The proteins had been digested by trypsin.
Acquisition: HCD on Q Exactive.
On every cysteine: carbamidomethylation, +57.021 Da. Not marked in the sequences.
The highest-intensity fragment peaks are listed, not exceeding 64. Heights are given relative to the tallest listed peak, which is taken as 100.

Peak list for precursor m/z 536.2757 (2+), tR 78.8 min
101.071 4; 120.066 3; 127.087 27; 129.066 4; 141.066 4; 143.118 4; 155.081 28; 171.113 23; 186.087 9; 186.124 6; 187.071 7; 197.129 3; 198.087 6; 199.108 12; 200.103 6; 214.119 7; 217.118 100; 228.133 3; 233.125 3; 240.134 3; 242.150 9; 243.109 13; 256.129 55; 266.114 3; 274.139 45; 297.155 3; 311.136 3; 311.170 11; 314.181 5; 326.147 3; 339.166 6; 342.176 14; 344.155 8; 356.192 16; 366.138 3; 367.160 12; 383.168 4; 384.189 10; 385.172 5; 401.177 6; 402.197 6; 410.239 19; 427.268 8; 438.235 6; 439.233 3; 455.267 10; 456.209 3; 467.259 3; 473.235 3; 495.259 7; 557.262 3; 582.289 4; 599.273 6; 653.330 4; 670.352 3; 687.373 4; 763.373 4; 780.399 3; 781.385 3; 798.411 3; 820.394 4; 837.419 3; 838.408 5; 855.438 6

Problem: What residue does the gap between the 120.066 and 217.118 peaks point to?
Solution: Subtraction gives 97.052, which matches the residue mass of proline (P) (97.053).

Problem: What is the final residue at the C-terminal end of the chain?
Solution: Threonine, i.e. T.

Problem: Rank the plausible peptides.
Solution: LGANVGSAQGPT, probability 99%

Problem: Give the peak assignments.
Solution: immonium Q (101.071); y1 (120.066); int GP-CO (127.087); int GA (129.066); a2 (143.118); int GP (155.081); b2 (171.113); int AN (186.087); int NV-CO (186.124); y2-H2O (199.108); int AQ (200.103); int NV (214.119); y2 (217.118); b3 (242.150); int GAN (243.109); y3-H2O (256.129); y3 (274.139); b4-NH3 (339.166); int GANV (342.176); int GSAQ (344.155); b4 (356.192); y4-H2O (384.189); y4-NH3 (385.172); y4 (402.197); b5-NH3 (438.235); y5-NH3 (456.209); y5 (473.235); b6-NH3 (495.259); b7-NH3 (582.289); y7-H2O (599.273); b8-NH3 (653.330); b8 (670.352); b9-H2O (780.399); b9-NH3 (781.385); b9 (798.411); b10-H2O (837.419); b10-NH3 (838.408); b10 (855.438)

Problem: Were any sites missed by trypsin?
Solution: No missed sites.

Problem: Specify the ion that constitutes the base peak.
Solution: m/z 217.118 is identified as y2, representing the last 2 residues (PT), charge 1+.

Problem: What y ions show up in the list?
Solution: y1, y2, y3, y4 and y5.